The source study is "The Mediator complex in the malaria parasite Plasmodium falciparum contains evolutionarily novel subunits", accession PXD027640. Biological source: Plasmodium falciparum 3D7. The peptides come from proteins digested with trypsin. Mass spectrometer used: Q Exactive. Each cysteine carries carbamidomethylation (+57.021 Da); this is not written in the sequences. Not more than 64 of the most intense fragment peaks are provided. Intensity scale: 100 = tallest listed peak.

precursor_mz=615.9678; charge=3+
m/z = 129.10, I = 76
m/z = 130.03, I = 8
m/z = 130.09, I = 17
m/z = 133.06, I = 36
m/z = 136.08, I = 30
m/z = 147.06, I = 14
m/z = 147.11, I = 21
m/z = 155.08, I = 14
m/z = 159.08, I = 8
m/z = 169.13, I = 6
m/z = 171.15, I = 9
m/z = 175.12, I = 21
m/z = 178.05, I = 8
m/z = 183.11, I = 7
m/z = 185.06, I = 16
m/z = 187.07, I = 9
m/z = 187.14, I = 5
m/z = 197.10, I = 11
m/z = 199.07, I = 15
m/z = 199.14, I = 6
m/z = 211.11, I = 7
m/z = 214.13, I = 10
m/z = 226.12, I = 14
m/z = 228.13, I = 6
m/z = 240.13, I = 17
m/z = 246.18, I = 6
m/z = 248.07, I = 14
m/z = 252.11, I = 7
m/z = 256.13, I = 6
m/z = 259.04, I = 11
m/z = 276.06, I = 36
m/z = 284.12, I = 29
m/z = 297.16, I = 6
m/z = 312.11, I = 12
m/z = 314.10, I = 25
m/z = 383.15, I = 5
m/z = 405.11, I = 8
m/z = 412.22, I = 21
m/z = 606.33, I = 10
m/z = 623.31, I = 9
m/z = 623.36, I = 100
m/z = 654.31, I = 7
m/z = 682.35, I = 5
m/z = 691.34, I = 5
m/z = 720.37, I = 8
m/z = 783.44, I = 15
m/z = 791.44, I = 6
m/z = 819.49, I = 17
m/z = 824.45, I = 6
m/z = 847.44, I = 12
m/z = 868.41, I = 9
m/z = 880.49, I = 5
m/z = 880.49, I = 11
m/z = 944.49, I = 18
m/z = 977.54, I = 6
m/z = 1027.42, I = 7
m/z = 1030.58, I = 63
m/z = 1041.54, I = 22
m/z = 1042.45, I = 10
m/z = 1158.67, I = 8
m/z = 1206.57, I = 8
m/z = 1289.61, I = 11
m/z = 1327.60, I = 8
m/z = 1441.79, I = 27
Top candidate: N(deam)CEPGEKPNPVPTHLR
Confidence: 0.90
Close rivals: none
Modifications: deamidation on N1
Theoretical neutral mass: 1844.8839 Da
Mass error: -1.3 ppm
Bonds covered: 7 of 15
Taxon: Plasmodium falciparum
Order not shown by the fragments: N1-C2, P4-E6, P8-N9, P10-V11, P12-L15
Identified fragments:
- 175.12: y(1)
- 248.07: a(2)
- 259.04: b(2)-NH3
- 276.06: b(2)
- 284.12: internal EPG
- 405.11: b(3)
- 412.22: internal PGEK
- 606.33: y(5)-NH3
- 623.31: internal PGEKPN
- 623.36: y(5)
- 819.49: y(7)
- 1027.42: b(9)
- 1030.58: y(9)
- 1158.67: y(10)
- 1441.79: y(13)